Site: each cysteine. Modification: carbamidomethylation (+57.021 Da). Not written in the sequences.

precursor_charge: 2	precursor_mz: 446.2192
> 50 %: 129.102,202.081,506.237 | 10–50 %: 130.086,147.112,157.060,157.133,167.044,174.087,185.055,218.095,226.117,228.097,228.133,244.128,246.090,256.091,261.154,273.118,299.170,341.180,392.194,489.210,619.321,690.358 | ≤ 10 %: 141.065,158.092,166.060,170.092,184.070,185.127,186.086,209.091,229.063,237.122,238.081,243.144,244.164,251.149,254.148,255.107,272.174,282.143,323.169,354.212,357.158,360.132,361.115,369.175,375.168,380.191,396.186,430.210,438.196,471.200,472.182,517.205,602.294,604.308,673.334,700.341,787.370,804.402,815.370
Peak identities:
  202.081 b2
  506.237 y4
  129.102 y1-H2O
  261.154 y2
  690.358 y6
  185.055 b2-NH3
  619.321 y5
  273.118 b3
  392.194 y3
  147.112 y1
  246.090 int. NM
  256.091 b3-NH3
  299.170 int. NAL
  244.128 y2-NH3
  174.087 a2
  489.210 y4-NH3
  228.133 int. LN
  130.086 y1-NH3
  218.095 int. NM-CO
  157.133 int. AL-CO
  185.127 int. AL
  158.092 int. NA-CO
  375.168 y3-NH3
  243.144 y2-H2O
  360.132 int. NMN
  787.370 y7-NH3
  804.402 y7
  186.086 int. NA
  602.294 y5-NH3
  184.070 b2-H2O
  673.334 y6-NH3
  369.175 b4-NH3
  255.107 b3-H2O
  430.210 int. ALNM
Leading candidate: SNALNMNK [firm, 99%]
Mods: none
Molecular formula: C35H62N12O13S
Calculated monoisotopic mass: 890.4280 Da
Explained intensity: 71%
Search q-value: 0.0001
Protein: Nebulin (Neb, A0A571BF58)
Measured neutral mass: 890.424 Da
Stretches of unproven order: none

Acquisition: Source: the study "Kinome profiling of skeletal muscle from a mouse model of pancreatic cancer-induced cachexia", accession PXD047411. The sample is from Mus musculus. The protease here was trypsin. Fragmentation: HCD; instrument: Q Exactive HF.